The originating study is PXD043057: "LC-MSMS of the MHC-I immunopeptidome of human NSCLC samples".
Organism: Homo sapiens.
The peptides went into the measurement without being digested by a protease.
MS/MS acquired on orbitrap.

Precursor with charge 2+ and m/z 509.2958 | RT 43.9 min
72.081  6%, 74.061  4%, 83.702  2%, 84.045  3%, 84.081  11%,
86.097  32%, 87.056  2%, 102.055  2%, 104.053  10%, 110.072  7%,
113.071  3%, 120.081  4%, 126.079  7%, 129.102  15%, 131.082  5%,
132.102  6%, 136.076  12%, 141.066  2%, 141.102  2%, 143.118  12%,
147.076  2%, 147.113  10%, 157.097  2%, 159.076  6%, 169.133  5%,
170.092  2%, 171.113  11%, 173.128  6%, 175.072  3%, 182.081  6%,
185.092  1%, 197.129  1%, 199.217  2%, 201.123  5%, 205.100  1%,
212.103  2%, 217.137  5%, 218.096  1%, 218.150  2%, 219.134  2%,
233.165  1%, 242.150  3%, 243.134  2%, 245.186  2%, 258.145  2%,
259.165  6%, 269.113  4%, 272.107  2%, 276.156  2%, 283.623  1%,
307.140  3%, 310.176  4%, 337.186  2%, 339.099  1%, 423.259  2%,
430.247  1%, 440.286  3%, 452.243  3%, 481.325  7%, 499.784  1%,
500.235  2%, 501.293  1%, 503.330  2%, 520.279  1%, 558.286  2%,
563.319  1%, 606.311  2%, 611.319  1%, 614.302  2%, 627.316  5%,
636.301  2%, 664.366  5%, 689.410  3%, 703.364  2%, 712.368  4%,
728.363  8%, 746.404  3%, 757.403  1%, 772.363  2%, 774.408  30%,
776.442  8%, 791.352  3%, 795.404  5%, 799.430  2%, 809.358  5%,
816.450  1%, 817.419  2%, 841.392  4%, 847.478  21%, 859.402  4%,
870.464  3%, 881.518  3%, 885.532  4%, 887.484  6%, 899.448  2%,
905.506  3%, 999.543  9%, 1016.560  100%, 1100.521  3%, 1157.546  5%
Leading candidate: AVASWSRIK (confidence 98%)
Calculated mass: 1016.5767 Da
Explained intensity: 25%
Backbone bonds with an ion: 5 of 8
Source protein: Endothelin receptor type B (EDNRB, P24530)
Protein positions: 202-210
Species: Homo sapiens
Observed mass: 1016.577 Da
Stretches of unproven order: A1-V2, S6-I8
Annotation:
- L/I immonium, 86.10
- y7, 847.48
- y1-H2O, 129.10
- a2, 143.12
- K-NH3 immonium, 84.08
- b2, 171.11
- y1, 147.11
- y6, 776.44
- V immonium, 72.08
- y5, 689.41
- b3, 242.15
- y4, 503.33
Likely co-fragmented peptide: GTM[+15.9949]TGMLYK, charge 2, m/z 509.24; its peaks: b2 159.08, y2 310.18, y3 423.26, y5 611.32, y6 712.37, y7 859.40